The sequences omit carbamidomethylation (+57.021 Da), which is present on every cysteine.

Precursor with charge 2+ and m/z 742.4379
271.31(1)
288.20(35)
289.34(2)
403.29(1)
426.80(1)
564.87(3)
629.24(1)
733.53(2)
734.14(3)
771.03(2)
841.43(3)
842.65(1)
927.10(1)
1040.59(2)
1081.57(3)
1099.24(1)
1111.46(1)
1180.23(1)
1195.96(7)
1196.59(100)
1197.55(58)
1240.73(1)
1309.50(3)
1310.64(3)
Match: ILEAIRQSGLDIR (99%)
Formula: C64H114N20O20; Mass error: +6.3 ppm; Explained intensity: 87%; Backbone bonds with an ion: 4 of 12; From protein: GDP-mannose 4,6-dehydratase (gmd, A0A2T5IQ36); Protein positions: 112-124; Order not shown by the fragments: I1-E3, A4-L10
Labelled peaks: y_2 288.20; y_10++ 564.87; precursor-H2O++ 733.53; b_10 1081.57; b_11 1196.59; b_11 isotope 1197.55; b_12 1309.50; b_12 isotope 1310.64

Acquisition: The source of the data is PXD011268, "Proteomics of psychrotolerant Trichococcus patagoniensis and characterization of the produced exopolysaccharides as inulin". The biological source of the sample is Trichococcus patagoniensis. The protease used was trypsin. Instrument: LTQ Orbitrap, CID. Expect fragment mass errors of up to 0.5 m/z.